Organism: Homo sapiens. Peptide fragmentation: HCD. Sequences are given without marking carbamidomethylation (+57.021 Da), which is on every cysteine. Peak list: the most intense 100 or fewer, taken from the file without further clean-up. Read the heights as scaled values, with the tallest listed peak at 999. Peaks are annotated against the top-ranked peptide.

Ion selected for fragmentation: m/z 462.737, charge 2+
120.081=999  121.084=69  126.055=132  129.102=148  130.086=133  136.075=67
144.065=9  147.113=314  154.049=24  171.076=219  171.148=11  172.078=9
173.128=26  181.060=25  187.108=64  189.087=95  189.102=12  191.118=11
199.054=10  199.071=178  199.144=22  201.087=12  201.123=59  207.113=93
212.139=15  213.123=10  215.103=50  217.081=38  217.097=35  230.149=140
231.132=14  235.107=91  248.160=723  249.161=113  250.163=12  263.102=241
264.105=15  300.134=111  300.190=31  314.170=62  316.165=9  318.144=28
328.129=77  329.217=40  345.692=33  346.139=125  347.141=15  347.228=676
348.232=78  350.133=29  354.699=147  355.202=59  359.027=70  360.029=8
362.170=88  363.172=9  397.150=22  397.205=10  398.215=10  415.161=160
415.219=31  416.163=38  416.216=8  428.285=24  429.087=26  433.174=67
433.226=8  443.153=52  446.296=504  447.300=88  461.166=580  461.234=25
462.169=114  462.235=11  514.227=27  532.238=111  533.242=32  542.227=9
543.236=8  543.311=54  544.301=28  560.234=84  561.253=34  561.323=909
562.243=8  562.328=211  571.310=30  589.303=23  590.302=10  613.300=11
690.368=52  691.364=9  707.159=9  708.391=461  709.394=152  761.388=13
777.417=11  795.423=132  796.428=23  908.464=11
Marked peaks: imm. F = 120.081, y5 = 561.323, y2 = 248.160, y3 = 347.228, y4 = 446.296, y6 = 708.391, y1 = 147.113, internal FD = 263.102, y5 13C = 562.328, b2-H2O = 199.071, y6 13C = 709.394, y1-H2O = 129.102, y6++ = 354.699, y2-H2O = 230.149, y1-NH3 = 130.086, y7 = 795.423, b3-H2O = 346.139, y2 13C = 249.161, a2 = 189.087, internal SF-CO = 207.113, internal SF = 235.107, y4 13C = 447.300, internal FDV = 362.170, b5-H2O = 560.234, y3 13C = 348.232, imm. F 13C = 121.084, internal DV-CO = 187.108, internal DVV = 314.170, internal VT = 201.123, y6++ 13C = 355.202, y5-H2O = 543.311, internal DV = 215.103, y3-H2O = 329.217, b2 = 217.081, internal SF-H2O = 217.097, y6-H2O++ = 345.692, internal VVT = 300.190, internal DVVT = 415.219, internal SFD = 350.133, y5-NH3 = 544.301, internal VT-CO = 173.128, y4-H2O = 428.285, y7 13C = 796.428, internal VV = 199.144, internal FD 13C = 264.105, b3-H2O 13C = 347.141, y2-NH3 = 231.132, y2 13C2 = 250.163, internal VV-CO = 171.148, y7-H2O = 777.417, y7++ = 398.215, internal FDV 13C = 363.172
Ranking:
  ESFDVVTK (confident, 99%)
Mods: none; Molecular formula: C41H65N9O15; Protein: Claudin domain-containing protein 1 (CLDND1, Q9NY35); Residues: 98-105; Observed mass: 923.459 Da; Stretches of unproven order: none